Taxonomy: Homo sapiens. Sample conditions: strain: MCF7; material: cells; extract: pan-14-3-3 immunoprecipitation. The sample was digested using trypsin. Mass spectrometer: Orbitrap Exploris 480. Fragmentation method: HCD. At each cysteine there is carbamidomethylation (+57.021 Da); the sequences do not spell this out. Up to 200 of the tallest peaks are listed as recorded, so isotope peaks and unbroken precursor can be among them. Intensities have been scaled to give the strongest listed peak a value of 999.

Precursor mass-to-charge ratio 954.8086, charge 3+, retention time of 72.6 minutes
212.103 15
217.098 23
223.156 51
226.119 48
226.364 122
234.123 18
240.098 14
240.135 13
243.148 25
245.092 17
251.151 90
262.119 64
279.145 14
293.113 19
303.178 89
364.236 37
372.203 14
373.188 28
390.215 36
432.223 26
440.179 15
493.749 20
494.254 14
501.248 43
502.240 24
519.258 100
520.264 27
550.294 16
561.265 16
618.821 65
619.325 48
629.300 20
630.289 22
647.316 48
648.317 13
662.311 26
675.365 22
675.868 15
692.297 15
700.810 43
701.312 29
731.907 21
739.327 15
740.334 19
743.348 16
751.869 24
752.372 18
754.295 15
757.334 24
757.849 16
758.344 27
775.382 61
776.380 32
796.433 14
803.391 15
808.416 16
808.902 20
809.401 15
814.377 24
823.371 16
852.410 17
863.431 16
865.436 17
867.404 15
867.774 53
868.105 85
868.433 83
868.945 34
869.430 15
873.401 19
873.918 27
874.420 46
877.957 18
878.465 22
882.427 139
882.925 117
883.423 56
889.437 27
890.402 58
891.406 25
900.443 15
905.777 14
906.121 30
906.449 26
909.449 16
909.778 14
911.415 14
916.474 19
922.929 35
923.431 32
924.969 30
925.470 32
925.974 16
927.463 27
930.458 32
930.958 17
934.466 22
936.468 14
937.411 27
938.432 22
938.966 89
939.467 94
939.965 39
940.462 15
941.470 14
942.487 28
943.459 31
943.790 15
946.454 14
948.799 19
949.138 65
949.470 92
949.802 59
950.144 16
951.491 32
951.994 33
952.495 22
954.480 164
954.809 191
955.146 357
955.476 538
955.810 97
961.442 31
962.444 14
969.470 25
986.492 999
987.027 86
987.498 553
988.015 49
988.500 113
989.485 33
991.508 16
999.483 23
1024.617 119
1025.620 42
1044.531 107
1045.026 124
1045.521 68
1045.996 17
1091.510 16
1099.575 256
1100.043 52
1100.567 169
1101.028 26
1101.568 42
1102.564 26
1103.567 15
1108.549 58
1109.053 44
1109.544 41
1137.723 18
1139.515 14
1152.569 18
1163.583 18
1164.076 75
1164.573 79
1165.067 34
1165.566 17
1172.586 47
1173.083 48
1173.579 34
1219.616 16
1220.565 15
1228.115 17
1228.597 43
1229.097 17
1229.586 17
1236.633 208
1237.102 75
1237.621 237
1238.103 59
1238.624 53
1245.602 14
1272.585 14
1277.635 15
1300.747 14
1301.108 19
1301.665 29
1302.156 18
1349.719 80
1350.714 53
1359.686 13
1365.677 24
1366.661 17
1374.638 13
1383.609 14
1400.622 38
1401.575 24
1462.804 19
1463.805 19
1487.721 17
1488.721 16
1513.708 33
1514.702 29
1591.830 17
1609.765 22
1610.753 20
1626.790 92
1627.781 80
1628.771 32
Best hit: FNKEQQN(+0.98)AFYEILHLPNLTEEQR (0.99)
Elemental formula: C128H192N34O41
Calculated mass: 2861.3984 Da
Intensity explained: 71%
Cleavages seen: 19 of 22
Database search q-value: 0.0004
Protein: Immunoglobulin G-binding protein A (spa, P38507)
Protein's organism: Staphylococcus aureus
Neutral mass: 2861.404 Da
Order not fixed by the main ion series: F1-N2, N17-L18, Q22-R23
Interpreted peaks:
- 212.103: internal PN
- 223.156: internal LH-CO
- 234.123: a2
- 243.148: internal NK
- 245.092: b2-NH3
- 251.151: internal LH
- 262.119: b2
- 293.113: internal YE
- 303.178: y2
- 364.236: internal ILH
- 372.203: b3-H2O
- 373.188: b3-NH3
- 390.215: b3
- 432.223: y3
- 440.179: internal FYE
- 493.749: y8++
- 494.254: y8++ M+1
- 501.248: b4-H2O
- 519.258: b4
- 520.264: b4 M+1
- 550.294: y9++
- 561.265: y4
- 618.821: y10++
- 619.325: a5
- 629.300: b5-H2O
- 630.289: b5-NH3
- 647.316: b5
- 648.317: b5 M+1
- 662.311: y5
- 675.365: y11++
- 675.868: y11++ M+1
- 692.297: b11-NH3++
- 700.810: b11++
- 701.312: b11++ M+1
- 731.907: y12++
- 758.344: b6-NH3
- 775.382: b6
- 776.380: b6 M+1
- 796.433: y13++
- 867.774: y21+++
- 868.105: y21+++ M+1
- 868.433: y21+++ M+2
- 873.918: b14-NH3++
- 874.420: b14-NH3++ M+1
- 877.957: y14++
- 878.465: y14++ M+1
- 882.427: b14++
- 882.925: b14++ M+1
- 883.423: b14++ M+2
- 889.437: y7
- 890.402: b7
- 891.406: b7 M+1
- 930.458: b15-NH3++
- 930.958: b15-NH3++ M+1
- 938.966: b15++
- 939.467: b15++ M+1
- 939.965: b15++ M+2
- 940.462: b15++ M+3
- 942.487: y15-H2O++
- 948.799: precursor-H2O+++
- 949.138: precursor-NH3+++
- 949.470: precursor-NH3+++ M+1
- 949.802: precursor-NH3+++ M+2
- 950.144: precursor-NH3+++ M+3
- 951.491: y15++
- 951.994: y15++ M+1
- 952.495: y15++ M+2
- 954.809: precursor+++
- 955.146: precursor+++ M+1
- 955.476: precursor+++ M+2
- 955.810: precursor+++ M+3
- 961.442: b8
- 962.444: b8 M+1
- 969.470: y8-NH3
- 986.492: y8
- 987.498: y8 M+1
- 988.500: y8 M+2
- 1099.575: y9
- 1100.043: y18-NH3++
- 1108.549: y18++
- 1109.053: y18++ M+1
- 1163.583: y19-H2O++
- 1164.076: y19-NH3++
- 1164.573: y19-NH3++ M+1
- 1165.067: y19-NH3++ M+2
- 1165.566: y19-NH3++ M+3
- 1172.586: y19++
- 1173.083: y19++ M+1
- 1173.579: y19++ M+2
- 1219.616: y10-NH3
- 1228.115: y20-H2O++
- 1228.597: y20-NH3++
- 1229.097: y20-NH3++ M+1
- 1236.633: y10
- 1237.102: y20++
- 1349.719: y11
- 1350.714: y11 M+1
- 1400.622: b11
- 1462.804: y12
- 1463.805: y12 M+1
- 1513.708: b12
- 1514.702: b12 M+1
- 1591.830: y13
- 1609.765: b13-NH3
- 1626.790: b13
- 1627.781: b13 M+1
- 1628.771: b13 M+2